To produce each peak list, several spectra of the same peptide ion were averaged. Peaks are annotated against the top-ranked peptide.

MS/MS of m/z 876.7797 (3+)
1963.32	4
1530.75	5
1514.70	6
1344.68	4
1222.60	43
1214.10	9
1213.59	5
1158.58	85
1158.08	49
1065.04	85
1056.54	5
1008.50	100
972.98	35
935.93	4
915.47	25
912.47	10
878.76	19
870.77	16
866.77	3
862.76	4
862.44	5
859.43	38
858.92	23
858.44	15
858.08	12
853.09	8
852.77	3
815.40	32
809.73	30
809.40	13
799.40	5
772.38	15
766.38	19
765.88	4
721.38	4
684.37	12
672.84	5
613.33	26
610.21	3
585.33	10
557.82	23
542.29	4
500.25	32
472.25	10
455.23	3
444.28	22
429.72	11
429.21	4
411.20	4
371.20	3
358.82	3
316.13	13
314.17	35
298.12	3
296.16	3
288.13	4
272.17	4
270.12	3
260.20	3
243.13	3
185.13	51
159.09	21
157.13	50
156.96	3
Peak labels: {"1008.50": "y16++", "1158.58": "y18++ isotope", "1065.04": "y17++", "185.13": "b2", "157.13": "a2", "1158.08": "y18++", "1222.60": "y19++", "859.43": "y13++ isotope", "972.98": "y15++", "314.17": "b3", "500.25": "b4", "815.40": "y19+++", "613.33": "b5", "915.47": "y14++", "858.92": "y13++", "557.82": "y9++", "444.28": "y4", "159.09": "imm W", "870.77": "p-H2O+++", "858.44": "y7", "772.38": "y18+++", "316.13": "EW internal", "684.37": "b6", "429.72": "y7++", "472.25": "a4", "912.47": "b8", "585.33": "a5", "1214.10": "y19-NH3++", "853.09": "y20+++", "1514.70": "b12", "1530.75": "y12", "799.40": "b7", "672.84": "y11++", "1056.54": "y17-NH3++", "1213.59": "y19-H2O++", "1344.68": "y11", "765.88": "y12++", "411.20": "LEW-H2O internal", "429.21": "LEW internal", "288.13": "EW-CO internal", "721.38": "y6", "542.29": "LEWL internal", "243.13": "LE internal", "371.20": "WLA internal", "260.20": "y2", "296.16": "b3-H2O", "298.12": "EW-H2O internal"}
Possible peptides:
#1 ALEWLADIWWDDKKHYNPSLK: high, 99%
PTMs: none
Formula: C125H178N30O33
Monoisotopic mass: 2627.3173 Da
Matched intensity: 88%
Order not fixed by the main ion series: Y16-N17, P18-S19, L20-K21

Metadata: Peptide fragmentation: HCD.